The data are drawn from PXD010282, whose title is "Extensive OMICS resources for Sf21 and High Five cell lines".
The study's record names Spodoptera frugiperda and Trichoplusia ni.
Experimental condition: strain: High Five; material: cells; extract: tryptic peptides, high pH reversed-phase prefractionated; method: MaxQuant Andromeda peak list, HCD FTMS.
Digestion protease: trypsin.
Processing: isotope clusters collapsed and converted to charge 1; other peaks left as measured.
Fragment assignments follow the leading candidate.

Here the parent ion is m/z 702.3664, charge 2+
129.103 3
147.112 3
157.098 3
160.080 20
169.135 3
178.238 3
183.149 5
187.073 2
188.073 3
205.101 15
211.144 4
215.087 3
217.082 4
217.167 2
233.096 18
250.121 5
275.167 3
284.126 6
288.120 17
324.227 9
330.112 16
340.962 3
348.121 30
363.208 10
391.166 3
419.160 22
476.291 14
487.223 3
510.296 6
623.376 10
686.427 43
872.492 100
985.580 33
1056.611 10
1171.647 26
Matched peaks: 129.103 = y1-H2O | 147.112 = y1 | 183.149 = int(PI-CO) | 187.073 = int(DA) | 205.101 = a2 | 211.144 = int(PI) | 215.087 = b2-H2O | 217.082 = int(TD) | 233.096 = b2 | 250.121 = y2 | 284.126 = int(GEP) | 288.120 = int(TDA) | 324.227 = int(PIL) | 330.112 = b3-H2O | 348.121 = b3 | 363.208 = y3 | 391.166 = a4 | 419.160 = b4 | 476.291 = y4 | 686.427 = y6 | 872.492 = y8 | 985.580 = y9 | 1056.611 = y10 | 1171.647 = y11
Suggested sequence: MTDAIGEPILLCK
P(correct): 0.99
PTMs: none; Elemental formula: C61H106N14O19S2; Calculated monoisotopic mass: 1402.7200 Da; Precursor mass error: -1.3 ppm; Explained intensity: 87%; Backbone bonds with an ion: 9 of 12; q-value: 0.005; From protein: Asparagine--tRNA ligase, cytoplasmic (LOC113503013, A0A7E5WIQ6); Order taken from the database: M1-T2, G6-E7, P8-I9